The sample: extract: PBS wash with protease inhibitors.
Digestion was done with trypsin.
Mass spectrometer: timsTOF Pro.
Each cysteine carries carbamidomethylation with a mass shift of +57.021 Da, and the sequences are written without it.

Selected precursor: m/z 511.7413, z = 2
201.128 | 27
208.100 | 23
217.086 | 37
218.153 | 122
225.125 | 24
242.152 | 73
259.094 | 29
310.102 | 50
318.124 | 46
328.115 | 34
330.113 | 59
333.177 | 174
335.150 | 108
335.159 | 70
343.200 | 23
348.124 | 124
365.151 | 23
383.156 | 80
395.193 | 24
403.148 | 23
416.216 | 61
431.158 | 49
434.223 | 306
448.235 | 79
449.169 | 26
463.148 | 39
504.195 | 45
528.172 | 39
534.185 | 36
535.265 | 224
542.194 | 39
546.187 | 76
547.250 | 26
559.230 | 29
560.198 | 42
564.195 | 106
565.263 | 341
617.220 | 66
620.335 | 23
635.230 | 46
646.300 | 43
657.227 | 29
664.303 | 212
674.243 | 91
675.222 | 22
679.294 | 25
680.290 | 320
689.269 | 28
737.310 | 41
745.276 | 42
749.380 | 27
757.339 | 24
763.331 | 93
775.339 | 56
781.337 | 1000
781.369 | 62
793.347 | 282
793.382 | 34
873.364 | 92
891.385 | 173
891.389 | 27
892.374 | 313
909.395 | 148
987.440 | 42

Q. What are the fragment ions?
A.
333.177,y3 +DAK
434.223,y4 +T
565.263,y5 +M
680.290,y6 +D
781.337,y7 +T
909.395,y8 +Q
242.152,b2 +LQ
343.200,b3 +T
416.216,y4-H2O
547.250,y5-H2O
763.331,y7-H2O
891.389,y8-H2O
892.374,y8-NH3
225.125,b2-NH3
330.113,TDM-H2O internal
348.124,TDM internal
449.169,TDMT internal
463.148,DMTD internal

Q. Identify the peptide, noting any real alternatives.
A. LQTDMTDAK (0.99)

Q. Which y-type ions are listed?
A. y3, y4, y5, y6, y7 and y8.